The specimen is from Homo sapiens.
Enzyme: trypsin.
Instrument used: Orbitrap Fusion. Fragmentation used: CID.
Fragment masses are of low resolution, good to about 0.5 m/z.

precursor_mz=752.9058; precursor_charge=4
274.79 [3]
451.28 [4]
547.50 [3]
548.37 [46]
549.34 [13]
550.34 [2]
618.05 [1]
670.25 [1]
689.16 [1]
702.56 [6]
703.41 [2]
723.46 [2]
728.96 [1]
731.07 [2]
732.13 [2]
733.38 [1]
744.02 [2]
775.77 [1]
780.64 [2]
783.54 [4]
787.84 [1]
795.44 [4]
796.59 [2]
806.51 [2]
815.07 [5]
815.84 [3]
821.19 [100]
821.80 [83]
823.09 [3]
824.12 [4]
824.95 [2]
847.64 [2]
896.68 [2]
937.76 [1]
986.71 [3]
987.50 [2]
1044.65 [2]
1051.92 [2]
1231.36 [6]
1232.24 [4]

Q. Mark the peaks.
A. y2 2+ (274.79) | y1 (451.28) | y2 (548.37) | y2 iso1 (549.34) | b7 2+ (702.56) | b9 2+ (795.44) | b10-H2O 2+ (815.07) | b13 2+ (986.71) | b17 2+ (1231.36)

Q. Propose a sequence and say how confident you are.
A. (+304.21)-FSMPGFK(+304.21)GEGPEVDM(+15.99)NLPK(+304.21)
Estimated confidence: 90%
Alternatives: (+304.21)-FSM(+15.99)PGFK(+304.21)GEGPEVDMNLPK(+304.21) 5%

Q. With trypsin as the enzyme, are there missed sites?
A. Yes; the enzyme missed 1, after K7.

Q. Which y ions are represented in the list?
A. y1 and y2.

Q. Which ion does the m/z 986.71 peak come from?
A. That's b13 2+ at m/z 986.71, in other words the first 13 residues (FSMPGFKGEGPEV), charge 2+.

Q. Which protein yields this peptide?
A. Neuroblast differentiation-associated protein AHNAK (AHNAK, Q09666), residues 1518 to 1536.